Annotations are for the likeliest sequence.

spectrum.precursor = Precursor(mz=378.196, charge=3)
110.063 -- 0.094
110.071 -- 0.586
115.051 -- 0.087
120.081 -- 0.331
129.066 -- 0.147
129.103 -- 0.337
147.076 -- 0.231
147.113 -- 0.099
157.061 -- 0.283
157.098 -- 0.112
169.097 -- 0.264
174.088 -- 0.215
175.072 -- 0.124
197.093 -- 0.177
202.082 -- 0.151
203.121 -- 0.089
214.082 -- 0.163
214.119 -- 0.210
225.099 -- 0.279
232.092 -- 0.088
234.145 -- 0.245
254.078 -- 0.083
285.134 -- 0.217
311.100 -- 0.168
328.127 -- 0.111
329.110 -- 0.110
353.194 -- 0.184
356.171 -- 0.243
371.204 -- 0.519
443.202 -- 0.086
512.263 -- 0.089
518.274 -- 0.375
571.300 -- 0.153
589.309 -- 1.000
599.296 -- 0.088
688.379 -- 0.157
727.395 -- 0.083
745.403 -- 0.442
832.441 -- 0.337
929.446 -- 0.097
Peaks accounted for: 589.309 = y5; 110.071 = immonium H; 371.204 = y3; 745.403 = y7; 518.274 = y4; 832.441 = y8; 129.103 = y1-H2O; 120.081 = immonium F; 157.061 = internal SS-H2O; 225.099 = internal HS; 234.145 = y2; 356.171 = internal AFH; 147.076 = internal SS-CO; 285.134 = internal FH; 174.088 = internal NS-CO; 214.119 = b2; 353.194 = y3-H2O; 197.093 = b2-NH3; 214.082 = internal SSG-H2O; 688.379 = y6; 571.300 = y5-H2O; 202.082 = internal NS; 175.072 = internal SS; 157.098 = internal GV; 147.113 = y1; 232.092 = internal SSG; 443.202 = internal AFHS; 727.395 = y7-H2O
Top candidate: VNSSGVAFHSK
Assignment confidence: 99%
Not ruled out: -
PTMs: none
Calculated monoisotopic mass: 1131.5673 Da
Cleavages seen: 9 of 10
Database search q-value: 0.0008
Measured neutral mass: 1131.566 Da
Residues whose order the peaks leave open: V1-N2

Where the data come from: The enzyme used for digestion was trypsin. Instrument used: Q Exactive. Fragmentation used: HCD.